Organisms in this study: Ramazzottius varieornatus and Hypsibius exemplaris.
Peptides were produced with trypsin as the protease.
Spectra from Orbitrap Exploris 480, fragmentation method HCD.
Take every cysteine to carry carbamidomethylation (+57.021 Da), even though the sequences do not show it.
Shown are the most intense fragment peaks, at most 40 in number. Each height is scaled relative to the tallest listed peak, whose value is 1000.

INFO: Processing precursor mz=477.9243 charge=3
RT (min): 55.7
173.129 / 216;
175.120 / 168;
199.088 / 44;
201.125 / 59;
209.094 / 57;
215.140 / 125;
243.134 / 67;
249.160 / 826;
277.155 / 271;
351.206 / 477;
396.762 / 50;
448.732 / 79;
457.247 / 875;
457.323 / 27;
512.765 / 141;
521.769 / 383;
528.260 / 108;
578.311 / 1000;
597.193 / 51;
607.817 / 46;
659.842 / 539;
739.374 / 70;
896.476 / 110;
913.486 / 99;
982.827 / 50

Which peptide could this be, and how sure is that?
LYIEPDQEIRR
Probability: 0.99

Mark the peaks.
- y1, 175.120
- y5²⁺, 351.206
- y7, 913.486
- y7²⁺, 457.247
- y8²⁺, 521.769
- y9²⁺, 578.311
- y10²⁺, 659.842
- b2, 277.155
- y7-NH3²⁺, 448.732
- y8-H2O²⁺, 512.765
- a2, 249.160
- int IE-CO, 215.140
- int IE, 243.134
- int PDQEIR, 739.374

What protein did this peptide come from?
Sequestosome-1 (BV898_12314, A0A1W0WE65, Hypsibius exemplaris), residues 7 to 17.

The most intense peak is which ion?
The annotation at m/z 578.311 is y9²⁺, which stands for the last 9 residues (IEPDQEIRR), charge 2+.

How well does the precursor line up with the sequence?
Since the calculated m/z is 477.9245, the error works out to -0.5 ppm.

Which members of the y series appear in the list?
y1, y5, y7, y8, y9 and y10.